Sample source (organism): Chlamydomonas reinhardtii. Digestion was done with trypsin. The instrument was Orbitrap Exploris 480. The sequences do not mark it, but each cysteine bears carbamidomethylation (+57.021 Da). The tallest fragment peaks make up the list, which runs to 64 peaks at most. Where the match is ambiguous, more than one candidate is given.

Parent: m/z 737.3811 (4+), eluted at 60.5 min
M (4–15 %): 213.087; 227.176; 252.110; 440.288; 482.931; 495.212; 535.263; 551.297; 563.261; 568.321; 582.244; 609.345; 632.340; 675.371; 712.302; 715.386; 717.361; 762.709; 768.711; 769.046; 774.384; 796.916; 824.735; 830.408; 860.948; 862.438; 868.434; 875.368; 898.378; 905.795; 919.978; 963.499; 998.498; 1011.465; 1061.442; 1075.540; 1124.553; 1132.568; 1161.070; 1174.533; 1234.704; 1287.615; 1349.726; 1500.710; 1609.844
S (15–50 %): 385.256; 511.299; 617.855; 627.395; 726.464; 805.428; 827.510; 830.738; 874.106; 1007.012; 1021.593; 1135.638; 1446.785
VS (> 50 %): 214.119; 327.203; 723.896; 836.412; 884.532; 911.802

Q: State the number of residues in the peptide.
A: It has 27 residues.

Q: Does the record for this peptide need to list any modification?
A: No, nothing to report.

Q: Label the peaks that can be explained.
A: 385.26 (y3); 627.40 (y6); 726.46 (y7); 827.51 (y8); 884.53 (y9); 1021.59 (y10); 511.30 (y10^2); 1135.64 (y11); 568.32 (y11^2); 1234.70 (y12); 617.86 (y12^2); 1349.73 (y13); 675.37 (y13^2); 1446.79 (y14); 723.90 (y14^2); 482.93 (y14^3); 1609.84 (y15); 805.43 (y15^2); 919.98 (y17^2); 963.50 (y18^2); 1007.01 (y19^2); 1075.54 (y20^2); 717.36 (y20^3); 1132.57 (y21^2); 1161.07 (y22^2); 774.38 (y22^3); 836.41 (y23^3); 874.11 (y24^3); 911.80 (y25^3); 214.12 (b2); 327.20 (b3); 440.29 (b4); 715.39 (y14-NH3^2); 796.92 (y15-NH3^2); 860.95 (y16-NH3^2); 998.50 (y19-NH3^2); 609.35 (b5-NH3); 213.09 (internal PD); 227.18 (internal II); 252.11 (internal NH); 495.21 (internal WGNH); 563.26 (internal PDVNH)

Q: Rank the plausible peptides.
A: NVIIWGNHSSTQYPDVNHGTVGGKPIR
Assignment confidence: firm

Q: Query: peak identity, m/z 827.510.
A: Identity of m/z 827.510: y8 - the last 8 residues (TVGGKPIR), charge 1+.

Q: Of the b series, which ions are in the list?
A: b2, b3 and b4.

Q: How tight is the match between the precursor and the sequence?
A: The error is +1.9 ppm relative to the theoretical m/z of 737.3797.

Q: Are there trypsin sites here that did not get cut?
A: None were missed.